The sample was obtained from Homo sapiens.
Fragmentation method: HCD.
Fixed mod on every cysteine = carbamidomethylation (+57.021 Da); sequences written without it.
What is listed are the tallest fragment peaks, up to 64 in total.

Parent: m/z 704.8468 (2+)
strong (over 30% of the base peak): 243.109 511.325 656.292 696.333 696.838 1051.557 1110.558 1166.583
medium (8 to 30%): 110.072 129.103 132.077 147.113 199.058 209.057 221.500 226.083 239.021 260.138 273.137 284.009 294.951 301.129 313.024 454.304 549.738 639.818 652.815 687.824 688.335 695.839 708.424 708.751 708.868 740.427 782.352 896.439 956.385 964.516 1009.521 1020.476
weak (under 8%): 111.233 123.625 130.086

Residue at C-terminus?
The residue is lysine (K).

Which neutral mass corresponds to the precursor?
1407.679 Da, obtained as 2 × (m/z − 1.00728).

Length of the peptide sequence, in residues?
It has 13 residues.

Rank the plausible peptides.
NQDSSHTQGPPLK [0.99]

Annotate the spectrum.
696.838: precursor-17(2+) 13C
1166.583: y11
696.333: precursor-17(2+)
243.109: b2
511.325: y5
1051.557: y10
454.304: y4
695.839: precursor-18(2+)
740.427: y7
129.103: y1-18
110.072: immonium H
226.083: b2-17
964.516: y9
147.113: y1
130.086: y1-17